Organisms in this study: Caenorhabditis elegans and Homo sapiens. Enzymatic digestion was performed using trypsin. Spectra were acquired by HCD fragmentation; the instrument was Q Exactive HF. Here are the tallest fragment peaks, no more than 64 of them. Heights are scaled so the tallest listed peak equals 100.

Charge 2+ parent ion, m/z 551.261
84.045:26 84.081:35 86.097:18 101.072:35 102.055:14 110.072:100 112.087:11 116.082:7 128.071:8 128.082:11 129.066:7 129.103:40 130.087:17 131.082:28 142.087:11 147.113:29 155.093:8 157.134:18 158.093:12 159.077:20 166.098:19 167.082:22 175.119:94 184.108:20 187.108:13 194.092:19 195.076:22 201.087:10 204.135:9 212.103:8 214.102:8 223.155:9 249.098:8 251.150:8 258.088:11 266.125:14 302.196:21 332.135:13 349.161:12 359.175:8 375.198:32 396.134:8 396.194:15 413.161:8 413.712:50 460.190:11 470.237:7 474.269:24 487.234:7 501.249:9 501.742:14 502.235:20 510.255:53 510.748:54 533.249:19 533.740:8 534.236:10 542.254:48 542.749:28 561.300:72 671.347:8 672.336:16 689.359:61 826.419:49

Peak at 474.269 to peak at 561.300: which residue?
Gap 87.031: serine (S), residue mass 87.032.

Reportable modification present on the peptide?
Yes, as follows: oxidation on M2.

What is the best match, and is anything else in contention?
* QM[Oxidation]HQSVAER (prob. 99%)

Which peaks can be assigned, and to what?
84.05 is immonium E-H2O | 101.07 is a1 | 102.06 is immonium E | 110.07 is immonium H | 112.09 is immonium R-NH3 | 158.09 is y1-NH3 | 175.12 is y1 | 187.11 is internal SV | 201.09 is internal AE | 212.10 is b2-CH4SO | 258.09 is b2-H2O | 266.13 is internal HQ | 349.16 is b3-CH4SO | 375.20 is y3 | 396.13 is b3-NH3 | 413.16 is b3 | 413.71 is y7 2+ | 474.27 is y4 | 487.23 is y8 2+ | 542.25 is prec-H2O 2+ | 542.75 is prec-NH3 2+ | 561.30 is y5 | 671.35 is y6-H2O | 672.34 is y6-NH3 | 689.36 is y6 | 826.42 is y7

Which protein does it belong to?
Succinate dehydrogenase [ubiquinone] iron-sulfur subunit, mitochondrial (sdhb-1, Q09545, Caenorhabditis elegans), residues 183 to 191; the same sequence is also encoded elsewhere (other genes: 1).

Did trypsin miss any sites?
Zero.

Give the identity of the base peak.
The peak at m/z 110.072 is assigned to immonium H, which represents the immonium ion of histidine.